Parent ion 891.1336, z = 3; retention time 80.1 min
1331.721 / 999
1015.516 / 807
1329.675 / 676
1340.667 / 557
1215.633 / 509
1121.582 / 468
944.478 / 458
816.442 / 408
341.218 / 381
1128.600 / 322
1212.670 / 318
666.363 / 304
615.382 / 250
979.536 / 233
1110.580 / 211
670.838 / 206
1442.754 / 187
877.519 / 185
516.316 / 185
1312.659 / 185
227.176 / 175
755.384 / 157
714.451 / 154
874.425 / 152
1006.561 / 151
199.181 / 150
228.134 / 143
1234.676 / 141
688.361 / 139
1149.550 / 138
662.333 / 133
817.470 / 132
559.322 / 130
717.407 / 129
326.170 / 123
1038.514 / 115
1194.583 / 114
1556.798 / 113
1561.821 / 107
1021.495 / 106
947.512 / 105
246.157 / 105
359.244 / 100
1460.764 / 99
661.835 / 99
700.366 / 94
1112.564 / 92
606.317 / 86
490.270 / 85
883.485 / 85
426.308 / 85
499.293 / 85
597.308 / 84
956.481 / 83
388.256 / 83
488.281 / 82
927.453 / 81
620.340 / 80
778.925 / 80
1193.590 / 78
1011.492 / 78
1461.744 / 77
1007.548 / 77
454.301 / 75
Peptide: KRGFEVVYMTEPIDEYVVQQLK (prob. 0.99)
Modifications: none | Elemental formula: C122H191N29O36S | Precursor error: +2.3 ppm | Bond coverage: 13 of 21 | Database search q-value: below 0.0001 | Taxon: Nasonia vitripennis | Measured neutral mass: 2670.379 Da
Fragment matches: VQ internal = 228.134, PID internal = 326.170, y3 = 388.256, b8(2+) = 490.270, y4-NH3 = 499.293, y4 = 516.316, b10-H2O(2+) = 597.308, b10(2+) = 606.317, y5 = 615.382, b11-H2O(2+) = 661.835, b11-NH3(2+) = 662.333, y11(2+) = 666.363, b11(2+) = 670.838, y6 = 714.451, b6 = 717.407, y7 = 877.519, b8 = 979.536, y8 = 1006.561, b9 = 1110.580, y9 = 1121.582, b10-NH3 = 1194.583, y10 = 1234.676, y11 = 1331.721, b11 = 1340.667, y12-H2O = 1442.754, y12 = 1460.764, y13 = 1561.821
Probable second peptide in the scan: LLNLNSLAQQEAELAR (2+, m/z 891.99): b2 = 227.176, y2 = 246.157, b3 = 341.218, b4 = 454.301, y4 = 488.281, y5 = 559.322, y6 = 688.361, y8 = 944.478, y9 = 1015.516, y10 = 1128.600, y11 = 1215.633, y12 = 1329.675, y14 = 1556.798

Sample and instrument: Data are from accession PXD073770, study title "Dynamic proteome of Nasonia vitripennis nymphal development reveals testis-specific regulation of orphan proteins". The sample under study is from Nasonia vitripennis. Enzyme: trypsin. Measured on Q Exactive HF.